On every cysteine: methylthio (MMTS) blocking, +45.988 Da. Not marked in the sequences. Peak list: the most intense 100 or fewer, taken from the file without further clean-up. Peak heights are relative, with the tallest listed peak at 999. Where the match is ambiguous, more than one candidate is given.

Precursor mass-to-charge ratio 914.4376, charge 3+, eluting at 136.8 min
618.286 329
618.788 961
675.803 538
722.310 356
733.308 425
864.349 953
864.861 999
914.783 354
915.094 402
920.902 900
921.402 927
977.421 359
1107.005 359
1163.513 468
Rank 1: RTSFDDRLEDDDFDLIEENLGVK, 90%
Modified residues: none; Monoisotopic mass: 2740.2828 Da; Matched intensity: 59%; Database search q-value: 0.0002; Taxon: Homo sapiens; Stretches of unproven order: R1-D6, R7-D10, F13-D14, I16-N19, L20-K23
What each peak is:
b6: 722.310
b10++: 618.286
b11++: 675.803
b12++: 733.308
b14++: 864.349
b15++: 920.902
b19++: 1163.513
b15++ isotope: 921.402

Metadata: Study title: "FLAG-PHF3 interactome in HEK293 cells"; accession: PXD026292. In terms of species, the sample is from Homo sapiens. The study identifies PHF3 as a reader of the phosphorylated RNA polymerase II C-terminal domain and a regulator of transcription and mRNA stability. This dataset maps the PHF3 interactome: FLAG-tagged PHF3 was transiently expressed in HEK293T cells and immunoprecipitated with anti-FLAG beads, with empty-vector immunoprecipitations as controls, across several independent experiments. Conditions of this sample: strain: HEK293T; material: cells (anti-FLAG immunoprecipitate); time: 48 h after transfection; extract: glycine eluate, trypsin digest. The proteins had been digested by trypsin. MS/MS on Q Exactive, fragmentation by HCD.